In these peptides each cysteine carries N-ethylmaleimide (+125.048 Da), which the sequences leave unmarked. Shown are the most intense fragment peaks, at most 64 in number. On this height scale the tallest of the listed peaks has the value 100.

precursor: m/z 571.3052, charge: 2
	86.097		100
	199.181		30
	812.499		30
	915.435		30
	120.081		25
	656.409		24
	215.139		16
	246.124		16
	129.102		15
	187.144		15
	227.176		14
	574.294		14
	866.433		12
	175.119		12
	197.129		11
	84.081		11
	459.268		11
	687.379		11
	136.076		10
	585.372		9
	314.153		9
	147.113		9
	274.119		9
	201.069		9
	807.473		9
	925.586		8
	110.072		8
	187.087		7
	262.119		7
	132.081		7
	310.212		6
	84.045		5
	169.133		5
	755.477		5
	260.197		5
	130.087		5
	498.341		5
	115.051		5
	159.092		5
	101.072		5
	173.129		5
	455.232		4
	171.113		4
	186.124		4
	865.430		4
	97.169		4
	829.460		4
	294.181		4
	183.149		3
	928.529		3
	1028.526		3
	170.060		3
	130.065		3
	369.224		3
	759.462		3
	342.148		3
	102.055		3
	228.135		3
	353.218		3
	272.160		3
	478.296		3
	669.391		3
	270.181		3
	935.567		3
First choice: LLCLDGGGIR
Estimated probability: 0.99
Theoretical neutral mass: 1140.5961 Da | Share of listed intensity explained: 37% | Bond coverage: 6 of 9 | Stretches of unproven order: G6-I9
Fragment ions: [(86.10, "immonium L/I"), (175.12, "y1+"), (199.18, "a2+"), (227.18, "b2+"), (228.14, "int. GGI"), (455.23, "b3+"), (459.27, "y5+"), (574.29, "y6+"), (687.38, "y7+"), (915.44, "y8+"), (1028.53, "y9+")]
Apparently also in the isolation window: LTIGVASPILR, 2+, precursor 570.36. Ions: b2+ 215.14, y4+ 498.34, y5+ 585.37, y6+ 656.41, y7+ 755.48, y8+ 812.50, y9+ 925.59

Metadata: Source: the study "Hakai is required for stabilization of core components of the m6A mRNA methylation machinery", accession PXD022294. Biological source: Drosophila melanogaster. Cleavage enzyme: trypsin. Peptides were fragmented with HCD and the spectra were recorded on Q Exactive Plus.